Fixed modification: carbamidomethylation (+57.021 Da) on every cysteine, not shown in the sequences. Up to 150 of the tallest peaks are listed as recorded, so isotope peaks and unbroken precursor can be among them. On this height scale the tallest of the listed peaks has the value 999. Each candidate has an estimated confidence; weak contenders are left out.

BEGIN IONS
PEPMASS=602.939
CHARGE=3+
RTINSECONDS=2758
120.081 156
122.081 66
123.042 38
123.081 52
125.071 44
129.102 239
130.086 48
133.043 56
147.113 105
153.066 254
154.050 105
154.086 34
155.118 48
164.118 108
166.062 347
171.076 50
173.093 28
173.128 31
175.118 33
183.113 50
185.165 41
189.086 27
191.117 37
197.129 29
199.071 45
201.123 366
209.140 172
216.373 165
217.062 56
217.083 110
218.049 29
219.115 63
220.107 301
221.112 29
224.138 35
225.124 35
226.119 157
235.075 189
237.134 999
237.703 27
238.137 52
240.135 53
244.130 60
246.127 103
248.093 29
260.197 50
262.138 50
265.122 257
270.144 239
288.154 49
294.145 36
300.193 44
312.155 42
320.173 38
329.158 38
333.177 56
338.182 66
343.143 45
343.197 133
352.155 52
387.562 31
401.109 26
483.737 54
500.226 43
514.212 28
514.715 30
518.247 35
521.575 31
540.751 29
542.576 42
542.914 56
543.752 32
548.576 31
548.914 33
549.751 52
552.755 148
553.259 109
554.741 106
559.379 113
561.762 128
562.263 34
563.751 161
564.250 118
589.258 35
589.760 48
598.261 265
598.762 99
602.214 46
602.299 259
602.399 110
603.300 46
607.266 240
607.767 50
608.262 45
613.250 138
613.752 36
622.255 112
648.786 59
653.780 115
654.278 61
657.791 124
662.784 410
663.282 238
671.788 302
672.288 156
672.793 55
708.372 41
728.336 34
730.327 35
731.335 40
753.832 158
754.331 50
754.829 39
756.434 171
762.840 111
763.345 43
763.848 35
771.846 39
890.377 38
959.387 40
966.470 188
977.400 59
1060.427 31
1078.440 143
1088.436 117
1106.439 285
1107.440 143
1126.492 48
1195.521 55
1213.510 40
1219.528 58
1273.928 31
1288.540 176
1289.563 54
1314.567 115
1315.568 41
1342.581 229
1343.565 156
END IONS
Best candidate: VHTVRDEECSELSM(+15.99)V
Est. probability: 99%
Other contenders: none
Matched intensity: 39%; Precursor neutral mass: 1805.795 Da; Termini: one end was not made by the enzyme; Order taken from the database: V1-H2, V4-D6, M14-V15
Matched peaks: 133.043 -> imm(C(cam)), 201.123 -> y2-CH4SO, 209.140 -> a2, 237.134 -> b2, 238.137 -> b2 iso1, 265.122 -> y2, 288.154 -> y3-CH4SO, 320.173 -> b3-H2O, 338.182 -> b3, 352.155 -> y3, 483.737 -> b8^2, 554.741 -> b9-H2O^2, 563.751 -> b9^2, 564.250 -> b9^2 iso1, 598.261 -> b10-H2O^2, 598.762 -> b10-H2O^2 iso1, 607.266 -> b10^2, 607.767 -> b10^2 iso1, 662.784 -> b11-H2O^2, 663.282 -> b11-H2O^2 iso1, 671.788 -> b11^2, 672.288 -> b11^2 iso1, 672.793 -> b11^2 iso2, 708.372 -> b6, 728.336 -> b12^2, 762.840 -> b13-H2O^2, 763.345 -> b13-H2O^2 iso1, 763.848 -> b13-H2O^2 iso2, 771.846 -> b13^2, 966.470 -> b8, 1126.492 -> b9, 1195.521 -> b10-H2O, 1213.510 -> b10, 1314.567 -> a11, 1315.568 -> a11 iso1, 1342.581 -> b11

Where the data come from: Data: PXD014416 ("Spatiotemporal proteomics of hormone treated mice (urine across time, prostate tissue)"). The specimen is from Mus musculus. The sample: material: urine; treatment: untreated (before hormone pellet); time: 0 weeks. Digestion: trypsin. Fragment spectra were generated by HCD and measured on Q Exactive.